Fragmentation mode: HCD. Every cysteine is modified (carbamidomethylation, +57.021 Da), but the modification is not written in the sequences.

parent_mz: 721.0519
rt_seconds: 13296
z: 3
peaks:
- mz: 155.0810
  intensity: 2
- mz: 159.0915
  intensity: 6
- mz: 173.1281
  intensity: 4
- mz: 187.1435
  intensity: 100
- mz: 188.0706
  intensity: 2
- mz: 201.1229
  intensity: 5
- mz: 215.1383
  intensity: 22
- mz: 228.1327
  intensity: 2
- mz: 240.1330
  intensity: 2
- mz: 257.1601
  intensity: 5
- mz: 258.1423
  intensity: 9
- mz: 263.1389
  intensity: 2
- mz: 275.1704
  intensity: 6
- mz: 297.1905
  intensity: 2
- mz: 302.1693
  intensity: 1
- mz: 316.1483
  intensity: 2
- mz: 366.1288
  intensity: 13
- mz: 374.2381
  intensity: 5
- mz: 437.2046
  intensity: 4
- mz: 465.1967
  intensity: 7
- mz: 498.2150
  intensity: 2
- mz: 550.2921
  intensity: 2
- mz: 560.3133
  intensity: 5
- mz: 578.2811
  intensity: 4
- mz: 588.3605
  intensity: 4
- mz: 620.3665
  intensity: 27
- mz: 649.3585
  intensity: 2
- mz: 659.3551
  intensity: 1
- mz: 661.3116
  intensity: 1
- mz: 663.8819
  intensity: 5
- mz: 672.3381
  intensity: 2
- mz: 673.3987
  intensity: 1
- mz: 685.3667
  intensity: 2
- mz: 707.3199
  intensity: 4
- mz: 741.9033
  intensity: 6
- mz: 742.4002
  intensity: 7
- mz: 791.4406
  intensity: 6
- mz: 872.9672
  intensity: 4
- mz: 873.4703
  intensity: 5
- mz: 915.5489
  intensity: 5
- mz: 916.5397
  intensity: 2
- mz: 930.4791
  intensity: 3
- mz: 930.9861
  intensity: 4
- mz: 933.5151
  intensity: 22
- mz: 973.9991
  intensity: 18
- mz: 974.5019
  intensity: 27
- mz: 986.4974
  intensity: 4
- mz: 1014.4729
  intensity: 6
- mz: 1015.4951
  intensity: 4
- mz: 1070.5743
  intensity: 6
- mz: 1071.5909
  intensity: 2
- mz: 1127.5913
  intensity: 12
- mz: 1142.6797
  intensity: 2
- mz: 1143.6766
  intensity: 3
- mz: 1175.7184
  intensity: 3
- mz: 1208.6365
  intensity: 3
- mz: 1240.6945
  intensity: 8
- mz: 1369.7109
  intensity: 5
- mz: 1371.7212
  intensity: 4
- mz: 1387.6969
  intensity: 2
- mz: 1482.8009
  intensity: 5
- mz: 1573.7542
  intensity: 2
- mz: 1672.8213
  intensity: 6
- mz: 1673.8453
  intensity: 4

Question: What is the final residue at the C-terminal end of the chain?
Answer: K, lysine.

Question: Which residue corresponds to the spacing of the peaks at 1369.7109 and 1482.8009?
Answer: The two peaks differ by 113.0900; this matches leucine or isoleucine (L/I), residue mass 113.0841.

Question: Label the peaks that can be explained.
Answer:
y2 +QK: 275.1704
y3 +V: 374.2381
y4 +W: 560.3133
y5 +L: 673.3987
y7 +PY: 933.5151
y8 +H: 1070.5743
y9 +G: 1127.5913
y11 +EL: 1369.7109
y11^2: 685.3667
y12 +L: 1482.8009
y12^2: 741.9033
y13^2 +V: 791.4406
y14^2 +Y: 872.9672
y15^2 +D: 930.4791
y16^2 +S: 973.9991
b2 +TL: 215.1383
b3 +S: 302.1693
y2-H2O: 257.1601
y2-NH3: 258.1423
b6-H2O: 661.3116
a2: 187.1435
internal LS-CO: 173.1281
internal LS: 201.1229
internal VQ: 228.1327
internal YV: 263.1389
internal LSD: 316.1483
internal SDY: 366.1288
internal SDYV: 465.1967
internal PYLWV: 659.3551
imm. W: 159.0915
y12^2+i: 742.4002
y14^2+i: 873.4703
y15^2+i: 930.9861
y16^2+i: 974.5019

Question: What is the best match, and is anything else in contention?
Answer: TLSDYVLELGHPYLWVQK, probability 99%

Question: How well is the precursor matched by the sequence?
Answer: Theoretical m/z = 721.0491, thus error = +3.9 ppm.